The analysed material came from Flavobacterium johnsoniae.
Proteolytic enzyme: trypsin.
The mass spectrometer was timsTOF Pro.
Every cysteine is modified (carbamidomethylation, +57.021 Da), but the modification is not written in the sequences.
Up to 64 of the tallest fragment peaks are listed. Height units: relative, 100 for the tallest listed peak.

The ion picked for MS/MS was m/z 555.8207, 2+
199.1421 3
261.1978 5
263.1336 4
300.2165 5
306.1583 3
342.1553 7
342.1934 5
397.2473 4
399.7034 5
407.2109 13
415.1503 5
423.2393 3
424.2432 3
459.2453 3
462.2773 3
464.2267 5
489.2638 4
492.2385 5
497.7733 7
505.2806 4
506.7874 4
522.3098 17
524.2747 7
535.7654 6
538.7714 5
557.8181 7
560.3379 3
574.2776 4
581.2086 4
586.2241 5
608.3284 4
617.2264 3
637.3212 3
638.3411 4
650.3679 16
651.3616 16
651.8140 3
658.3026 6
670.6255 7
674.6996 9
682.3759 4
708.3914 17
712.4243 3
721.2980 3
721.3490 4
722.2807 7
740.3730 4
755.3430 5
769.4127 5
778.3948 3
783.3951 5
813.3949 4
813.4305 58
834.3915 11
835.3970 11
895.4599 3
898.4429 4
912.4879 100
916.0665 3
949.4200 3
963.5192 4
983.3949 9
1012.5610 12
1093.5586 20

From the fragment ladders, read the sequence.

The precursor, m/z 555.8207 with charge state 2+, has neutral mass 1109.627 Da.

Start at 19.018 (water plus a proton) and follow the y series from the C-terminus:
y? 423.2393: +404.2215 = a gap that this step does not resolve
y? 522.3098: +99.0705 = V
y? 650.3679: +128.0581 = Q
y? 813.4305: +163.0626 = Y
y? 912.4879: +99.0574 = V
Remaining mass between the last y ion and MH+: 198.15 = tentatively V + V

Result: [gap 198.15]VYQV[gap 404.2215], incomplete where a mass is shown.

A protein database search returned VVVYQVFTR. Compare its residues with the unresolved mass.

Gap 198.15 -> VV (198.137)
Gap 404.2215 -> FTR (404.217)
Whole peptide: calculated 1109.623 Da, measured 1109.627.

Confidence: 0.99
Matched peaks: 912.49 [y7]; 813.43 [y6]; 522.31 [y4]; 650.37 [y5]; 407.21 [y6++]; 497.77 [y8-NH3++]; 505.28 [y4-NH3]; 895.46 [y7-NH3]; 423.24 [y3]; 199.14 [b2]